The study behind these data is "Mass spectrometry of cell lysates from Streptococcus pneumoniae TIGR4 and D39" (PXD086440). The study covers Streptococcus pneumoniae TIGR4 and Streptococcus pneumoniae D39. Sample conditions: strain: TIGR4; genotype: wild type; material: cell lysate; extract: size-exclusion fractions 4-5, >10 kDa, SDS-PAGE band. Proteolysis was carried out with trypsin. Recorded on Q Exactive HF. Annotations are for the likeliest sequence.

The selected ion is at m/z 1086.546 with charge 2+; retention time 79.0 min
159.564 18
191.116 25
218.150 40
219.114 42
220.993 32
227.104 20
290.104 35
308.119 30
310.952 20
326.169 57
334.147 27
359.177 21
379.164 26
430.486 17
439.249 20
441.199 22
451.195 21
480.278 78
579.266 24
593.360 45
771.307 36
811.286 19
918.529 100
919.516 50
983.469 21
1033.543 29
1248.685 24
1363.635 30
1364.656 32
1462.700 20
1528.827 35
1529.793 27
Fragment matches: y2 at 218.150, b3 at 308.119, internal PEV at 326.169, b4 at 379.164, internal PEVI at 439.249, y4 at 480.278, b6-H2O at 579.266, y5 at 593.360, y8 at 918.529, y9 at 1033.543
Leading candidate: GSYAFALVDSQDPEVIYVAK
Match probability: 0.90
PTMs: none
Chemical formula: C100H150N22O32
Matched intensity: 43%
Cleavages seen: 7 of 19
Protein: Glutamine--fructose-6-phosphate aminotransferase [isomerizing] (glmS, Q97SQ9)
Observed mass: 2171.077 Da
Stretches of unproven order: G1-Y3, F5-Q11, P13-V15, Y17-V18, A19-K20